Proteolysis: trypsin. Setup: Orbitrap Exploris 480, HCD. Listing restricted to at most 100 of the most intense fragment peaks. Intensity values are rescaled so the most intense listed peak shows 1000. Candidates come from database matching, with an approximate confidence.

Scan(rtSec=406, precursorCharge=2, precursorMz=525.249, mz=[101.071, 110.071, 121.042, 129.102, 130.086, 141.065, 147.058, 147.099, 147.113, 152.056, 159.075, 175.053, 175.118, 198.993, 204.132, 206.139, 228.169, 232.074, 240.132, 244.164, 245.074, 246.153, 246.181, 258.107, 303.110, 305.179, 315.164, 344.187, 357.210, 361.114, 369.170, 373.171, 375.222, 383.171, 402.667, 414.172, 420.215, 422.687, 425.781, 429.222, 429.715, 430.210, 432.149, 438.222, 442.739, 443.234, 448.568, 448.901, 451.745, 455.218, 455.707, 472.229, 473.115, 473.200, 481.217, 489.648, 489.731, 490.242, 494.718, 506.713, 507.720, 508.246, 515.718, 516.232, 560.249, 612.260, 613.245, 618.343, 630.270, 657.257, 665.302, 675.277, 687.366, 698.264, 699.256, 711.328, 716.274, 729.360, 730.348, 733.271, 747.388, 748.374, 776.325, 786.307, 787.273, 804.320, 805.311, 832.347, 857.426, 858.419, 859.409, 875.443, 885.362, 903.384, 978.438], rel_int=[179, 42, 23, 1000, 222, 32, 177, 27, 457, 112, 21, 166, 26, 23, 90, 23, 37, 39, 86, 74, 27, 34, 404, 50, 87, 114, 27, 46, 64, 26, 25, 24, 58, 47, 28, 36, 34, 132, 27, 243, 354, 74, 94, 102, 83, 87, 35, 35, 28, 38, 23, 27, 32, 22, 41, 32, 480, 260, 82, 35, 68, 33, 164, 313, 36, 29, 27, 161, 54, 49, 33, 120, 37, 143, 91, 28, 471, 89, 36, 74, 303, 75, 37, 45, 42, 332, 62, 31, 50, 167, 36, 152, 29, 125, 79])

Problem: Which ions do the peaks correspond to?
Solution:
147.113 y1
246.181 y2
375.222 y3
490.242 y4
618.343 y5
747.388 y6
875.443 y7
438.222 y7(2+)
978.438 y8
489.731 y8(2+)
175.053 b2
303.110 b3
432.149 b4
560.249 b5
675.277 b6
804.320 b7
402.667 b7(2+)
903.384 b8
129.102 y1-H2O
130.086 y1-NH3
228.169 y2-H2O
357.210 y3-H2O
730.348 y6-NH3
857.426 y7-H2O
858.419 y7-NH3
429.222 y7-H2O(2+)
429.715 y7-NH3(2+)
481.217 y8-NH3(2+)
657.257 b6-H2O
786.307 b7-H2O
885.362 b8-H2O
147.058 a2
776.325 a7
232.074 internal CQ
245.074 internal DE
258.107 internal QE
361.114 internal CQE
373.171 internal EKD
101.071 immonium Q

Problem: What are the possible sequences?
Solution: ACQEKDEVK
Certainty: 99%
Other contenders: none in contention

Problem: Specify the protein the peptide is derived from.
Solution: L-glutamate gamma-semialdehyde dehydrogenase (Amuc_2066, B2UPA5), residues 468 to 476.